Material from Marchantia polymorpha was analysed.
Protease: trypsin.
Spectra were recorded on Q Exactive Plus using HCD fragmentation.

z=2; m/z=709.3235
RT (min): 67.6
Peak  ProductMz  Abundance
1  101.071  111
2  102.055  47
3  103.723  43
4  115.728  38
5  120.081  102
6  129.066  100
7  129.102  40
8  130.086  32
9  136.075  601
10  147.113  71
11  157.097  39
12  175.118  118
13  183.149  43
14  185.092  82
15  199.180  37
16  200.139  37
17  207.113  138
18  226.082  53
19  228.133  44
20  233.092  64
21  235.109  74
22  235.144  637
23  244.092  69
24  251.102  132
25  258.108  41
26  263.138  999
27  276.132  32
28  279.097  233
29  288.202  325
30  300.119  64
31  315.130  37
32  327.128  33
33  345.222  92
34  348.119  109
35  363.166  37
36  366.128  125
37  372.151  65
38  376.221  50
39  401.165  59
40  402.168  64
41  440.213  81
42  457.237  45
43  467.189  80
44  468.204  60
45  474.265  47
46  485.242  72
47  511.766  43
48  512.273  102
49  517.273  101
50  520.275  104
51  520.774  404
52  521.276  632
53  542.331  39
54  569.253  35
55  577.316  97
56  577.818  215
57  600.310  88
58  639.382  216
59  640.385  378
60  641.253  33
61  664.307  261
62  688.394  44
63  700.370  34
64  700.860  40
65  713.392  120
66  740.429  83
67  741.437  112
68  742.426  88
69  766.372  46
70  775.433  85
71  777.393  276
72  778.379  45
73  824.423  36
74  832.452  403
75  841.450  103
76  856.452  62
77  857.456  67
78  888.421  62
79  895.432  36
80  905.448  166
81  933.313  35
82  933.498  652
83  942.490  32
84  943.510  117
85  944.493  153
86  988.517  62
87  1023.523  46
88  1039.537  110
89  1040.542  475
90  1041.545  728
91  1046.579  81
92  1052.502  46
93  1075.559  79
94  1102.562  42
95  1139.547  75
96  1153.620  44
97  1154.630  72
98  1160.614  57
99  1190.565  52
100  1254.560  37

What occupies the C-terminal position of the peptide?
Arginine (R)

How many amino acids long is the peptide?
11 residues long.

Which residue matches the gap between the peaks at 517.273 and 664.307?
The gap amounts to 147.034; the matching residue is methionine (M) with oxidation at residue mass 147.035.

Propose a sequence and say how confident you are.
YDSFQIM(+15.99)NDIR
Confidence: almost certain, 99%

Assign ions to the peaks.
imm(Q) at 101.071, imm(F) at 120.081, imm(Y) at 136.075, y1 at 175.118, a2 at 251.102, b2 at 279.097, y2 at 288.202, b3-H2O at 348.119, int. SFQ at 363.166, b3 at 366.128, y4 at 517.273, y5-CH4SO at 600.310, b5 at 641.253, y5 at 664.307, y6-CH4SO at 713.392, y6 at 777.393, y7-CH4SO at 841.450, y7-NH3 at 888.421, y7 at 905.448, y8-CH4SO at 988.517, y9 at 1139.547, y10 at 1254.560
Looks chimeric with: VYLPSDTPPGLQK (2+, m/z 707.88): y1 at 147.113, b2 at 263.138, b3 at 376.221, y5 at 542.331, y6 at 639.382, y7 at 740.429, y9 at 942.490, y10 at 1039.537